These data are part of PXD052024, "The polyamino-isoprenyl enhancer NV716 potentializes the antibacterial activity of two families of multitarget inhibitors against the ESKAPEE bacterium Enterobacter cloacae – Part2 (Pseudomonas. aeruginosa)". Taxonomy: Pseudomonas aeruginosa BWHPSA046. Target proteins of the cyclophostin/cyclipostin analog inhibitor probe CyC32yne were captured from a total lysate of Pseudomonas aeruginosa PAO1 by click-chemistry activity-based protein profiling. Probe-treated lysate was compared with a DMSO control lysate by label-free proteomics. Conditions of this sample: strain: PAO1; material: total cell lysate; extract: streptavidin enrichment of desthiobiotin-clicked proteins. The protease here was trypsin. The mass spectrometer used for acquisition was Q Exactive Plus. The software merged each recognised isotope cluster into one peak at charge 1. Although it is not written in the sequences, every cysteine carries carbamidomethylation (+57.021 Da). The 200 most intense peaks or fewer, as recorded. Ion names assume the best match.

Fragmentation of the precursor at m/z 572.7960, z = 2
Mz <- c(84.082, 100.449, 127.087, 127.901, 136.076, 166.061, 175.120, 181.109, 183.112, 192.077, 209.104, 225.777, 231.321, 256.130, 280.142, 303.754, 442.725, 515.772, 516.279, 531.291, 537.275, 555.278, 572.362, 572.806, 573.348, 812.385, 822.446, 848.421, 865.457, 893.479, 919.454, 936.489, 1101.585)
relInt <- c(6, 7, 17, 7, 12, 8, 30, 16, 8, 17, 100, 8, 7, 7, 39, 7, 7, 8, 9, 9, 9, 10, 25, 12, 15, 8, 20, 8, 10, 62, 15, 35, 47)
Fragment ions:
| m/z | ion |
|---|---|
| 175.120 | y1 |
| 531.291 | y5 |
| 865.457 | y7 |
| 936.489 | y8 |
| 537.275 | y9^2 |
| 209.104 | b2 |
| 280.142 | b3 |
| 848.421 | y7-NH3 |
| 919.454 | y8-NH3 |
| 181.109 | a2 |
| 136.076 | imm Y |
Rank 1: AHAYK(carb)AAVDR
Est. probability: 85%
Elemental formula: C49H77N17O15
Theoretical neutral mass: 1143.5785 Da
Mass error: -0.9 ppm
Matched intensity: 47%
Bond coverage: 5 of 9
Organism: Pseudomonas aeruginosa
Precursor neutral mass: 1143.577 Da
Order taken from the database: Y4-K5, A6-D9